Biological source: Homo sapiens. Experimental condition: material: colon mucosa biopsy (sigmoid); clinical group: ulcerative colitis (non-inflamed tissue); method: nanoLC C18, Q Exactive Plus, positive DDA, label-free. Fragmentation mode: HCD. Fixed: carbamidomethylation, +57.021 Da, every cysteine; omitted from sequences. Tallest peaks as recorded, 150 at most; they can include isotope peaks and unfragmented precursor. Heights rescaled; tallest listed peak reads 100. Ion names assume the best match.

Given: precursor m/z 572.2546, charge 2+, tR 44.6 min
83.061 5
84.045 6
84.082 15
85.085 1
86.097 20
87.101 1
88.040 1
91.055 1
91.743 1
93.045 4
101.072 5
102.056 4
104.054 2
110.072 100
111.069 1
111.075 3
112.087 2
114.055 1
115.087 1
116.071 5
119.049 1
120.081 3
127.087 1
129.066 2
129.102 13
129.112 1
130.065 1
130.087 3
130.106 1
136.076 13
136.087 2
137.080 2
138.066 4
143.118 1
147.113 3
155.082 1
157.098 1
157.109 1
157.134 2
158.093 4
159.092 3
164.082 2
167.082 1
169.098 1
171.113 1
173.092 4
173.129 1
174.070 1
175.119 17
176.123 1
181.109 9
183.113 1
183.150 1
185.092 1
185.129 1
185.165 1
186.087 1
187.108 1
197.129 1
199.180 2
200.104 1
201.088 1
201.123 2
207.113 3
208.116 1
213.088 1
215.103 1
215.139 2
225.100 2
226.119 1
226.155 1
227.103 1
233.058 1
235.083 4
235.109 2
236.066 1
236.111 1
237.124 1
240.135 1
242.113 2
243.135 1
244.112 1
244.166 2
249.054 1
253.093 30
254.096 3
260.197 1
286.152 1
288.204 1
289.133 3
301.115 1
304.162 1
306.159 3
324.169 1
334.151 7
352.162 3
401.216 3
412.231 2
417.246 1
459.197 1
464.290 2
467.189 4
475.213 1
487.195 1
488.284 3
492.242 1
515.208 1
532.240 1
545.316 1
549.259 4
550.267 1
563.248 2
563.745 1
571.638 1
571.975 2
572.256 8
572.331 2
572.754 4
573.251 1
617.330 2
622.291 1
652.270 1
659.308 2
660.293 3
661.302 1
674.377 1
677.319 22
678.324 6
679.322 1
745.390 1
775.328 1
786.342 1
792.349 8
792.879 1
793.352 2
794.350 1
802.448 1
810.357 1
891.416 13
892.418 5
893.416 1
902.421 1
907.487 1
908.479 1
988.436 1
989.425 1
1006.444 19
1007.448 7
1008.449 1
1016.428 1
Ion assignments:
175.119	y1 +R
306.159	y2 +M
492.242	y3 +W
549.259	y4 +G
677.319	y5 +Q
792.349	y6 +D
891.416	y7 +V
1006.444	y8 +D
253.093	b2 +HD
352.162	b3 +V
467.189	b4 +D
652.270	b6 +QG
157.109	y1-H2O
158.093	y1-NH3
289.133	y2-NH3
475.213	y3-NH3
660.293	y5-NH3
988.436	y8-H2O
989.425	y8-NH3
235.083	b2-H2O
334.151	b3-H2O
225.100	a2
324.169	a3
563.248	p-H2O++
572.256	p++
186.087	internal QG
187.108	internal DV-CO
215.103	internal DV
301.115	internal DQG
487.195	internal DQGW
84.045	Q-NH3 immonium
88.040	D immonium
101.072	Q immonium
104.054	M immonium
110.072	H immonium
112.087	R-NH3 immonium
129.112	R immonium
159.092	W immonium
111.075	H immonium 13C
176.123	y1 13C
254.096	b2 13C
550.267	y4 13C
563.745	p-H2O++ 13C
572.754	p++ 13C
573.251	p++ 13C2
661.302	y5-NH3 13C
678.324	y5 13C
679.322	y5 13C2
793.352	y6 13C
794.350	y6 13C2
892.418	y7 13C
893.416	y7 13C2
1007.448	y8 13C
1008.449	y8 13C2
Candidate: HDVDQGWMR
How sure: very high
Also possible: nothing close
Chemical formula: C48H70N16O15S
Intensity explained: 62%
Backbone bonds with an ion: 8 of 8
Protein match: Chitinase domain-containing protein 1 (CHID1, Q9BWS9)
Organism: Homo sapiens
Order taken from the database: none